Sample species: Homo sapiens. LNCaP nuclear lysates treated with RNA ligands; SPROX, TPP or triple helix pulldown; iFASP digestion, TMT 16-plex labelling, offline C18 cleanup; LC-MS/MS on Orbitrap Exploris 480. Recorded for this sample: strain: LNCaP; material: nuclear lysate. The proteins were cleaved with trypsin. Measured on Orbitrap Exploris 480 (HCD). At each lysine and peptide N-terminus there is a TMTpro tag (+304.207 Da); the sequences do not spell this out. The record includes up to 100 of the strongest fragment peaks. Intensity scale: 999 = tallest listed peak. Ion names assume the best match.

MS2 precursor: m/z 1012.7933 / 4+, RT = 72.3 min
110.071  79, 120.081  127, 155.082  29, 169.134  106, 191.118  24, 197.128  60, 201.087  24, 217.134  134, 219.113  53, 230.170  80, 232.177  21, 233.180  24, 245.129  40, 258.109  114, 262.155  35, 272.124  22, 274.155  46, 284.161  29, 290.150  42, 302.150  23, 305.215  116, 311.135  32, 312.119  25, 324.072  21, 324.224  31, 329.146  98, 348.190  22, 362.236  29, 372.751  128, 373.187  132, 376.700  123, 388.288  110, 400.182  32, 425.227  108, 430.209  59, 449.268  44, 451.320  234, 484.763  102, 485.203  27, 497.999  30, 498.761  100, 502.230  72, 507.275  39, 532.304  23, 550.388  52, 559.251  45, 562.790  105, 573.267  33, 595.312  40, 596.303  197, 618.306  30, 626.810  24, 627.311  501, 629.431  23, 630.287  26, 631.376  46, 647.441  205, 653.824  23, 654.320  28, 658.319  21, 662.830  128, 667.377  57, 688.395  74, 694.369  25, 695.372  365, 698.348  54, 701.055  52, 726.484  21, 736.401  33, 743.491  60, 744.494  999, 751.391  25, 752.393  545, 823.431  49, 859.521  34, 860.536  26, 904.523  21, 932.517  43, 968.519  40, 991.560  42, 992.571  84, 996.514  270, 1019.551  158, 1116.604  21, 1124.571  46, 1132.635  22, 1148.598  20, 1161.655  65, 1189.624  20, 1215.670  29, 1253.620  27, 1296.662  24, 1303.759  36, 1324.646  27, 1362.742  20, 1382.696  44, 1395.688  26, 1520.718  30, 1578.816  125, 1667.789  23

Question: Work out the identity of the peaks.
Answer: 451.320 y1 | 550.388 y2 | 647.441 y3 | 324.224 y3 2+ | 744.494 y4 | 372.751 y4 2+ | 859.521 y5 | 1303.759 y9 | 991.560 y12 2+ | 1161.655 y16 2+ | 362.236 b1 | 449.268 b2 | 596.303 b3 | 695.372 b4 | 752.393 b5 | 996.514 b7 | 1124.571 b8 | 1253.620 b9 | 1324.646 b10 | 1395.688 b11 | 629.431 y3-H2O | 726.484 y4-H2O | 532.304 b3-CH4SO | 631.376 b4-CH4SO | 688.395 b5-CH4SO | 932.517 b7-CH4SO | 1189.624 b9-CH4SO | 667.377 a4 | 968.519 a7 | 1296.662 a10 | 155.082 internal GP | 169.134 internal PV-CO | 191.118 internal AF-CO | 197.128 internal PV | 201.087 internal EA | 217.134 internal PF-CO | 219.113 internal AF | 245.129 internal PF | 258.109 internal QE | 272.124 internal EAA | 284.161 internal PVS | 290.150 internal AAF | 302.150 internal GPF | 311.135 internal QEA-H2O | 329.146 internal QEA | 348.190 internal VFT | 373.187 internal PFQ | 400.182 internal QEAA | 430.209 internal GPFQ | 502.230 internal PFQE | 573.267 internal PFQEA | 736.401 internal GMDK | 120.081 F immonium | 305.215 tag ion

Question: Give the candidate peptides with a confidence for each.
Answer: GSM(+15.99)VGPFQEAAFALPVSGMDKPVFTDPPVK
Confidence in the match: very strong, 99%